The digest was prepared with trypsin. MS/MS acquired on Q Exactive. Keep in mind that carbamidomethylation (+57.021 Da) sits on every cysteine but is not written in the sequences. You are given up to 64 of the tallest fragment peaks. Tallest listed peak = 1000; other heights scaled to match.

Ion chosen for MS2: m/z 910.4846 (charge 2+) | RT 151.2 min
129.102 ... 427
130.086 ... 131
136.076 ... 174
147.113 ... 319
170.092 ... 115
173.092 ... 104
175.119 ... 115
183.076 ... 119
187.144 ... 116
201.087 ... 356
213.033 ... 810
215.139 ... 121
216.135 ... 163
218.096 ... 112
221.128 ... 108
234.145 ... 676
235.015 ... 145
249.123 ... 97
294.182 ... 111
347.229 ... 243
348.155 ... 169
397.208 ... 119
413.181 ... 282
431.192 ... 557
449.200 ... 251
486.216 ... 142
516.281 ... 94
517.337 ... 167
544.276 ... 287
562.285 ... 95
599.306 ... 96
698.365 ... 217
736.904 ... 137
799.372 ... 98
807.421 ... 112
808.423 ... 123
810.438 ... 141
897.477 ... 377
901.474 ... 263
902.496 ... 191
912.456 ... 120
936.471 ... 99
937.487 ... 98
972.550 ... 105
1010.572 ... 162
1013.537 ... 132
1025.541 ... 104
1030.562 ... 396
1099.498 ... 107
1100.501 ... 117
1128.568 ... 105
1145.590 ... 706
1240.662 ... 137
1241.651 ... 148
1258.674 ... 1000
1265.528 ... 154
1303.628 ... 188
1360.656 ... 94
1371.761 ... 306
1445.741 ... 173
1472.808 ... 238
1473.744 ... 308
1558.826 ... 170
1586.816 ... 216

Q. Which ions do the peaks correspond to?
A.
ion	m/z
y1-H2O+	129.10
y1-NH3+	130.09
y1+	147.11
a2+	173.09
b2-H2O+	183.08
internal TI-CO	187.14
b2+	201.09
internal TI	215.14
y2-H2O+	216.14
internal FT-CO	221.13
y2+	234.15
internal FT	249.12
y3+	347.23
b3+	348.16
b4-H2O+	431.19
b4+	449.20
y5+	517.34
b5-H2O+	544.28
b5+	562.29
y13++	736.90
y14++	810.44
p-H2O++	901.47
y8+	902.50
y9-NH3+	1013.54
y9+	1030.56
y10-NH3+	1128.57
y10+	1145.59
y11-H2O+	1240.66
y11-NH3+	1241.65
y11+	1258.67
b11+	1303.63
b12+	1360.66
y12+	1371.76
a13+	1445.74
y13+	1472.81
b13+	1473.74
a14+	1558.83
b14+	1586.82

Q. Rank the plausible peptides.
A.
#1 EAFTIIDQNRDGIISK (99%)

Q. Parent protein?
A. Myosin regulatory light chain 2, skeletal muscle isoform A (mylpfa, O93409), residues 33 to 48; it is shared, with other genes numbering 1.